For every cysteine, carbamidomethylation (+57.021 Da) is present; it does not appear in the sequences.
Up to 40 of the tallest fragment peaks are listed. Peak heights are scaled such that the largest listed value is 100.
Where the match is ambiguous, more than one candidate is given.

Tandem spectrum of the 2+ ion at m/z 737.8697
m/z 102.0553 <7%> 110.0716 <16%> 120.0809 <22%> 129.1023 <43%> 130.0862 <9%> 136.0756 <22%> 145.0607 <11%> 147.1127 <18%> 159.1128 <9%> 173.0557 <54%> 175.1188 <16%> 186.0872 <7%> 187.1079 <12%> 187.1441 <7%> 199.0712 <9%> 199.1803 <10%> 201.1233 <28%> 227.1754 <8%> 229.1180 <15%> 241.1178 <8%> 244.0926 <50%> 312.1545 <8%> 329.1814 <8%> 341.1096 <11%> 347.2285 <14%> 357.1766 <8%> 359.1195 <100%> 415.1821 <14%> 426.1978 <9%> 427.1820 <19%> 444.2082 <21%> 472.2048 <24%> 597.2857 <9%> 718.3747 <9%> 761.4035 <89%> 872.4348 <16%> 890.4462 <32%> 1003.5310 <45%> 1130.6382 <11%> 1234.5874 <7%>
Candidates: {"DGADILEPTTDTVK": "99%"}
Mods: none | Backbone bonds with an ion: 8 of 13
Fragment assignments: 102.0553 = immonium E; 129.1023 = y1-18; 130.0862 = y1-17; 145.0607 = a2; 147.1127 = y1; 173.0557 = b2; 199.1803 = internal-IL-28; 201.1233 = internal-TV; 227.1754 = internal-IL; 229.1180 = internal-DI; 244.0926 = b3; 341.1096 = b4-18; 347.2285 = y3; 357.1766 = internal-GADI; 359.1195 = b4; 415.1821 = internal-PTTD; 444.2082 = a5; 472.2048 = b5; 761.4035 = y7; 872.4348 = y8-18; 890.4462 = y8; 1003.5310 = y9

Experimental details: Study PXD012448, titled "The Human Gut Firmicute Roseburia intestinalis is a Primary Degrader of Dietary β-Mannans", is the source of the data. The sample derives from Roseburia intestinalis L1-82. Conditions of this sample: strain: L1-82; genome: PRJNA30005; medium: YCFA with 0.5% acetylated galactoglucomannan; time: mid-exponential phase. Peptides were generated by digestion with trypsin. Acquisition: HCD on Q Exactive.